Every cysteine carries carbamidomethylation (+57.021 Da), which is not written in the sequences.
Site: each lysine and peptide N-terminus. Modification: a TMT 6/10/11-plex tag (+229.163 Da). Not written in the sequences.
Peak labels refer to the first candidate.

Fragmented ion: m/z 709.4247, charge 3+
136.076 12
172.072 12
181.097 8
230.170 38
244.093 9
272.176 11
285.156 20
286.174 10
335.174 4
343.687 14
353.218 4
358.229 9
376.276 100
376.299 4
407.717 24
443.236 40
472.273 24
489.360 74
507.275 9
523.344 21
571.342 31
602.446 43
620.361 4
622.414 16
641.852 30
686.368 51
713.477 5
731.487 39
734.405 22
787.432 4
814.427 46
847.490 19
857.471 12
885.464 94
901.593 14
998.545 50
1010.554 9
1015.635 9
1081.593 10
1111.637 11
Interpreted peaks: 172.07 int(NG); 230.17 whole tag; 244.09 int(DQ); 285.16 int(LNG); 358.23 b1; 376.28 y1; 472.27 b2; 489.36 y2; 571.34 b3; 602.45 y3; 686.37 b4; 713.48 y4-H2O; 731.49 y4; 814.43 b5; 857.47 a6; 885.46 b6; 901.59 y6; 998.55 b7; 1015.64 y7; 1111.64 b8
Candidate peptides: {"QNVDQALLNGLELLK": "99%"}
Molecular formula: C89[13C]8H166N22[15N]2O28
Calculated monoisotopic mass: 2125.2512 Da
Precursor mass error: +0.5 ppm
Backbone bonds with an ion: 13 of 14
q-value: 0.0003
Organism: Homo sapiens
Observed mass: 2125.252 Da
Stretches of unproven order: G10-L11

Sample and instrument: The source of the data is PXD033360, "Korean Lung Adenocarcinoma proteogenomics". Sample: Homo sapiens. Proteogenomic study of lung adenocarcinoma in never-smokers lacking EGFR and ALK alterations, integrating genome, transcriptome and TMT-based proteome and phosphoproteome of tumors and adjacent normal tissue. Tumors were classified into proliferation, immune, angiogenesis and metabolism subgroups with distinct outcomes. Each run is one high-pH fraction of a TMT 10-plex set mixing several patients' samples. Conditions of this sample: material: lung tissue; clinical group: never-smoker lung adenocarcinoma without EGFR or ALK alteration; extract: tryptic peptides, high-pH reversed-phase fraction, global proteome; fraction: 6. Digestion was done with trypsin. Instrument and fragmentation method: Q Exactive, HCD.